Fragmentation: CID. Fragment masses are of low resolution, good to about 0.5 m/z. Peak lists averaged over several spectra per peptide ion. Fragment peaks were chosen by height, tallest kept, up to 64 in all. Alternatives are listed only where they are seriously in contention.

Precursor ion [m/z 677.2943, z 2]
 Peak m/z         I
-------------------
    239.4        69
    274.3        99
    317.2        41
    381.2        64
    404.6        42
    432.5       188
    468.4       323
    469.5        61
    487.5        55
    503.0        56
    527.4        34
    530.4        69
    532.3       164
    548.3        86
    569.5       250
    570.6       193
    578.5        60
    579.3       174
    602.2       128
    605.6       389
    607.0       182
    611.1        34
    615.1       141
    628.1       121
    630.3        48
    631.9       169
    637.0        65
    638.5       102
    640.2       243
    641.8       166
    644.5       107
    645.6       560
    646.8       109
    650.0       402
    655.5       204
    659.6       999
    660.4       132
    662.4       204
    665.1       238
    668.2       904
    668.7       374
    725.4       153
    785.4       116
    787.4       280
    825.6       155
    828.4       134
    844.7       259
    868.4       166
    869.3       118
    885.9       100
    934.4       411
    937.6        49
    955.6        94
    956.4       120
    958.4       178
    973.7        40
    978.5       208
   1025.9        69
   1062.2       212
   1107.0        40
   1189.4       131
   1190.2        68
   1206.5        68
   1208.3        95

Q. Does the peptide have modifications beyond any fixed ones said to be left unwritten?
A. Yes, the peptide carries oxidation on M5 and oxidation on M11.

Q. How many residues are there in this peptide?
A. Peptide length = 12 residues.

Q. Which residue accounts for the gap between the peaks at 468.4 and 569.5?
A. A gap of 101.1 fits threonine (T), residue mass 101.0.

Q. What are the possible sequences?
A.
1. GSFQM[+15.9949]FATSSM[+15.9949]K [near certain]

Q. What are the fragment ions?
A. b3-H2O+ = 274.3, y3+ = 381.2, y4+ = 468.4, y4+ 13C = 469.5, y5+ = 569.5, y10++ = 605.6, y6+ = 640.2, prec-H2O++ = 668.2, b7+ = 785.4, y7+ = 787.4, b8-H2O+ = 868.4, b8-H2O+ 13C = 869.3, y8+ = 934.4, b9-NH3+ = 956.4, b11-H2O+ = 1189.4

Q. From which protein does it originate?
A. Midasin (mdn1, O94248), residues 261 to 272.

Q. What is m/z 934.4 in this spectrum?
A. The peak at m/z 934.4 belongs to y8+, i.e. the last 8 residues (MFATSSMK), charge 1+.